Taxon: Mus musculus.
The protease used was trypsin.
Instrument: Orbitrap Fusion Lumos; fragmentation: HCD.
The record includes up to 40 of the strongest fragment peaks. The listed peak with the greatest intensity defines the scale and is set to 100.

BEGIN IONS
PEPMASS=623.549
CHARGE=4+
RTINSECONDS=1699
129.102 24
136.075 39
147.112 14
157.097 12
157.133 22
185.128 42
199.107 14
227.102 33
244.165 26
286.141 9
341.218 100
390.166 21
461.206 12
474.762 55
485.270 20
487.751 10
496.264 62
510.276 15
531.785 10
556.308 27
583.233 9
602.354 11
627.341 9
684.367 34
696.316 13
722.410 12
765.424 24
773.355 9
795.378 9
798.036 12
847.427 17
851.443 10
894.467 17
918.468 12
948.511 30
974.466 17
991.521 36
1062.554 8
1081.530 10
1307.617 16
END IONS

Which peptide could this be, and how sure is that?
VGEVC(cam)HITC(cam)KPEYAYGAAGSPPK
Conf.: 0.99
Alternatives: nothing close

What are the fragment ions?
a2 at 129.102, Imm-Y at 136.075, y1 at 147.112, b2 at 157.097, PE-CO internal at 199.107, PE internal at 227.102, y2 at 244.165, b3 at 286.141, y3 at 341.218, PEY internal at 390.166, PEYA internal at 461.206, y5 at 485.270, y6 at 556.308, y7 at 627.341, y8 at 684.367, b7 at 795.378, y22^3+ at 798.036, y9 at 847.427, y10 at 918.468, y11 at 1081.530, y13 at 1307.617